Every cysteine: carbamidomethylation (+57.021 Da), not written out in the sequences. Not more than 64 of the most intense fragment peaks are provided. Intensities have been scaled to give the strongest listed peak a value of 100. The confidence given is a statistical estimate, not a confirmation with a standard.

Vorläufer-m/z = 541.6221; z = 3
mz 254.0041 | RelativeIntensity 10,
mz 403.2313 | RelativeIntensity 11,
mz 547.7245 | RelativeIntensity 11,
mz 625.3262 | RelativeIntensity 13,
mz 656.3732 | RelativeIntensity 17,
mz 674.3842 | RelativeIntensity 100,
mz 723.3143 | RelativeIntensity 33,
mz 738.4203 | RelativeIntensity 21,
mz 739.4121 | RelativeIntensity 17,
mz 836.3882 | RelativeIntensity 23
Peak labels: 403.2313 -> y4 | 674.3842 -> y7 +GTL | 723.3143 -> b6 | 836.3882 -> b7 +L | 656.3732 -> y7-H2O | 625.3262 -> b6-H3PO4 | 738.4203 -> b7-H3PO4
ID: KQS[Phospho]LGELIGTLNAAK [0.90]
Mods: phosphorylation on S3 | Calculated monoisotopic mass: 1621.8440 Da | Share of listed intensity explained: 85% | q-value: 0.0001 | Organism: Homo sapiens | Neutral mass: 1621.844 Da

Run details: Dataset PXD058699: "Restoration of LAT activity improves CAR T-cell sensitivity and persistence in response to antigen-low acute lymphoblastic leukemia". The analysed material came from Homo sapiens. The digest was prepared with trypsin. Recorded on Q Exactive HF-X. Fragment m/z values are singly charged equivalents where a charge could be assigned, and as recorded otherwise.